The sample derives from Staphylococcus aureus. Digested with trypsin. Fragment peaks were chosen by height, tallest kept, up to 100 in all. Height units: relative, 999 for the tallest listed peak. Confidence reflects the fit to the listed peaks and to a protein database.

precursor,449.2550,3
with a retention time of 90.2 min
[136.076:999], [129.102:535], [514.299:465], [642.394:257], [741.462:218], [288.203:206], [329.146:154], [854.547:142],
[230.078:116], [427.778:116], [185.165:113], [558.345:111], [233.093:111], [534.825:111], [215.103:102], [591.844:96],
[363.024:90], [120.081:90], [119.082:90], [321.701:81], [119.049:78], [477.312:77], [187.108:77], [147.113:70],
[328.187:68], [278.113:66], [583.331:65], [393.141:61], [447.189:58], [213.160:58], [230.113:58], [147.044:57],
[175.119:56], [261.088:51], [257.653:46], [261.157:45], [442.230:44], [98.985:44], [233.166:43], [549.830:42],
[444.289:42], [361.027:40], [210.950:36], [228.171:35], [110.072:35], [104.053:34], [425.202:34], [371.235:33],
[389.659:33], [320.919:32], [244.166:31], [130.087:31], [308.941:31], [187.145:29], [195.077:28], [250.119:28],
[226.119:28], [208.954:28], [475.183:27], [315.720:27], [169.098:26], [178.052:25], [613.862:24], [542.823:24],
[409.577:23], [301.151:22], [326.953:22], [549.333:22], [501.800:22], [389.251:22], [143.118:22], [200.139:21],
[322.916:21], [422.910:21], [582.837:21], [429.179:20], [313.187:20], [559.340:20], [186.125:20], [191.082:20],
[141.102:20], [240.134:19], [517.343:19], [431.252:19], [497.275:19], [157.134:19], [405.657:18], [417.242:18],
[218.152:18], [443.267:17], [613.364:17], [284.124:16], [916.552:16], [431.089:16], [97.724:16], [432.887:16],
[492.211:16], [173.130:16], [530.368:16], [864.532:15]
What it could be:
1) YNDVLVKPEIR (confident)
Modified residues: none | Molecular formula: C61H100N16O18 | Calculated mass: 1344.7402 Da | Intensity explained: 60% | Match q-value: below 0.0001 | Species: Staphylococcus aureus | Stretches of unproven order: none
Peaks accounted for: 136.076 -> Imm-Y; 514.299 -> y4; 642.394 -> y5; 741.462 -> y6; 288.203 -> y2; 329.146 -> int. NDV; 854.547 -> y7; 230.078 -> int. ND; 427.778 -> y7 2+; 185.165 -> int. VL-CO; 534.825 -> y9 2+; 215.103 -> int. DV; 591.844 -> y10 2+; 321.701 -> y5 2+; 477.312 -> y8 2+; 187.108 -> int. DV-CO; 328.187 -> int. DVL; 278.113 -> b2; 583.331 -> y10-NH3 2+; 393.141 -> b3; 213.160 -> int. VL; 175.119 -> y1; 261.088 -> b2-NH3; 257.653 -> y4 2+; 442.230 -> int. NDVL; 228.171 -> int. VK; 371.235 -> y6 2+; 250.119 -> a2; 475.183 -> b4-NH3; 582.837 -> y10-H2O 2+; 313.187 -> y5-NH3 2+; 497.275 -> y4-NH3; 417.242 -> y3; 492.211 -> b4